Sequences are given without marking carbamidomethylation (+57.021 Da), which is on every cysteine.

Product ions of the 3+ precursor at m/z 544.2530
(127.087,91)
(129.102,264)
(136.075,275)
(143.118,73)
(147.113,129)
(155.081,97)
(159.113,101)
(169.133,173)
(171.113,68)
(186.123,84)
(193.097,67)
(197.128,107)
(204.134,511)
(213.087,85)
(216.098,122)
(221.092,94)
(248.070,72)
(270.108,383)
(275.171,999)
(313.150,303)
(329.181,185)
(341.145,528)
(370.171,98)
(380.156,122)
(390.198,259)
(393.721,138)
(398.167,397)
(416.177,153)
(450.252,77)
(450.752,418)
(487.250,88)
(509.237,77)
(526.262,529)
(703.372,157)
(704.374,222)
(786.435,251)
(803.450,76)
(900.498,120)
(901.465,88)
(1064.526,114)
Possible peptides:
1. SCGYVYDPEEGVKK (0.90)
Molecular formula: C71H107N17O25S; Mass error: +1.7 ppm; Neutral mass: 1629.737 Da; Order not shown by the fragments: S1-C2, G3-V5, P8-K13
Ion assignments: y1-H2O+ 129.10; Imm-Y 136.08; y1+ 147.11; b2+ 248.07; y7++ 393.72; y7+ 786.44; y8+ 901.47; y9+ 1064.53

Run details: Sample conditions: organism: Synechococcus; treatment: cyanophage infection. Digestion was done with trypsin. Instrument and fragmentation method: Q Exactive, HCD.